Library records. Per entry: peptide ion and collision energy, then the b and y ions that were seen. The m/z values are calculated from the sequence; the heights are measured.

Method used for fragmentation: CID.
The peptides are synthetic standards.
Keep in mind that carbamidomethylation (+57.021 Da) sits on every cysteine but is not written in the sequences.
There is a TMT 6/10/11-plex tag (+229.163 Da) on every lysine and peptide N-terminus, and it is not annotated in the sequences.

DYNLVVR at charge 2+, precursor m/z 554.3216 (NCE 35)
175.119 (22) = y1
274.187 (4) = y2
345.197 (31) = b1
373.256 (4) = y3
486.340 (6) = y4
508.260 (7) = b2
600.383 (6) = y5
622.303 (32) = b3
735.387 (75) = b4
763.446 (55) = y6
834.456 (100) = b5
933.524 (58) = b6

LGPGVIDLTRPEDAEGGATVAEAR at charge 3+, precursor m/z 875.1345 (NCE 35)
246.156 (1) = y2
343.254 (7) = b1
400.276 (6) = b2
554.350 (2) = b4
626.385 (17) = b10²⁺
646.352 (2) = y6
653.418 (15) = b5
674.911 (3) = b11²⁺
686.821 (3) = y14²⁺
717.389 (2) = y7
739.432 (14) = b12²⁺
764.871 (2) = y15²⁺
766.502 (9) = b6
774.410 (3) = y8
796.946 (100) = b13²⁺
815.395 (1) = y16²⁺
831.432 (20) = y9
832.464 (14) = b14²⁺
881.529 (25) = b7
896.986 (9) = b15²⁺
925.497 (3) = b16²⁺
929.451 (1) = y18²⁺
954.007 (4) = b17²⁺
960.474 (5) = y10
985.993 (4) = y19²⁺
989.526 (4) = b18²⁺
994.613 (5) = b8
1031.512 (68) = y11
1035.527 (2) = y20²⁺
1040.050 (7) = b19²⁺
1064.037 (3) = y21²⁺
1089.584 (4) = b20²⁺
1095.661 (4) = b9
1112.564 (19) = y22²⁺
1125.102 (10) = b21²⁺
1141.075 (32) = y23²⁺
1146.539 (12) = y12
1189.624 (44) = b22²⁺
1225.142 (13) = b23²⁺
1251.762 (4) = b10
1275.581 (1) = y13
1372.634 (19) = y14
1592.885 (1) = b13

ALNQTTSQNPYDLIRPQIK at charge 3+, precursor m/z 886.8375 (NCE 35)
301.207 (8) = b1
357.739 (2) = y4²⁺
376.276 (19) = y1
414.291 (9) = b2
435.790 (4) = y5²⁺
489.360 (9) = y2
492.332 (3) = y6²⁺
528.334 (13) = b3
548.874 (100) = y7²⁺
606.387 (5) = y8²⁺
617.418 (2) = y3
656.393 (18) = b4
714.471 (47) = y4
736.445 (34) = y10²⁺
757.441 (12) = b5
793.467 (12) = y11²⁺
857.496 (5) = y12²⁺
858.488 (23) = b6
870.572 (14) = y5
901.012 (17) = y13²⁺
945.520 (5) = b7
951.536 (19) = y14²⁺
973.021 (28) = b15²⁺
983.656 (5) = y6
1002.060 (25) = y15²⁺
1021.547 (2) = b16²⁺
1066.089 (9) = y16²⁺
1073.579 (10) = b8
1085.576 (11) = b17²⁺
1096.740 (12) = y7
1123.111 (20) = y17²⁺
1142.118 (11) = b18²⁺
1179.653 (25) = y18²⁺
1187.622 (25) = b9
1211.767 (6) = y8
1447.738 (3) = b11
1471.883 (8) = y10
1562.765 (23) = b12
1585.926 (3) = y11
1788.933 (4) = b14
1945.034 (1) = b15

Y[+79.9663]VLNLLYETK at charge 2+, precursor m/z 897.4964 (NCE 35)
376.276 (27) = y1
473.200 (39) = b1
477.323 (56) = y2
572.268 (27) = b2
606.366 (42) = y3
611.866 (1) = y8²⁺
685.352 (34) = b3
769.429 (100) = y4
799.395 (72) = b4
882.513 (59) = y5
912.479 (68) = b5
995.597 (43) = y6
1025.563 (81) = b6
1109.640 (54) = y7
1188.627 (38) = b7
1222.724 (43) = y8
1317.669 (48) = b8
1321.793 (33) = y9
1418.717 (4) = b9

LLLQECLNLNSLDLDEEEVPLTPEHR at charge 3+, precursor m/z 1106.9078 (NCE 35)
343.254 (2) = b1
376.706 (3) = y6²⁺
456.338 (5) = b2
474.767 (2) = y8²⁺
538.273 (14) = y4
539.288 (5) = y9²⁺
569.422 (6) = b3
639.321 (8) = y5
668.331 (3) = y11²⁺
697.481 (10) = b4
725.844 (2) = y12²⁺
752.405 (3) = y6
782.386 (5) = y13²⁺
826.524 (14) = b5
839.900 (2) = y14²⁺
849.458 (100) = y7
896.442 (2) = y15²⁺
939.958 (2) = y16²⁺
948.526 (12) = y8
986.554 (17) = b6
996.979 (4) = y17²⁺
1053.521 (5) = y18²⁺
1077.569 (10) = y9
1206.611 (7) = y10
1213.681 (15) = b8
1247.100 (1) = y21²⁺
1311.621 (2) = y22²⁺
1326.765 (21) = b9
1335.654 (4) = y11
1375.651 (1) = y23²⁺
1440.808 (11) = b10
1450.681 (6) = y12
1488.735 (2) = y25²⁺
1527.840 (6) = b11
1563.765 (4) = y13
1572.802 (3) = b25²⁺
1640.924 (7) = b12
1678.792 (5) = y14
1755.951 (7) = b13
1791.876 (1) = y15
1869.035 (3) = b14
1984.062 (3) = b15

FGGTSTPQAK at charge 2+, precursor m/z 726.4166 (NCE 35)
376.276 (23) = y1
377.239 (16) = b1
434.260 (9) = b2
447.313 (51) = y2
481.279 (1) = y7²⁺
491.282 (10) = b3
509.790 (2) = y8²⁺
575.371 (5) = y3
592.329 (15) = b4
672.424 (100) = y4
679.361 (20) = b5
773.472 (15) = y5
780.409 (44) = b6
860.504 (20) = y6
961.552 (8) = y7
1005.520 (15) = b8
1018.573 (10) = y8
1075.594 (32) = y9
1076.557 (27) = b9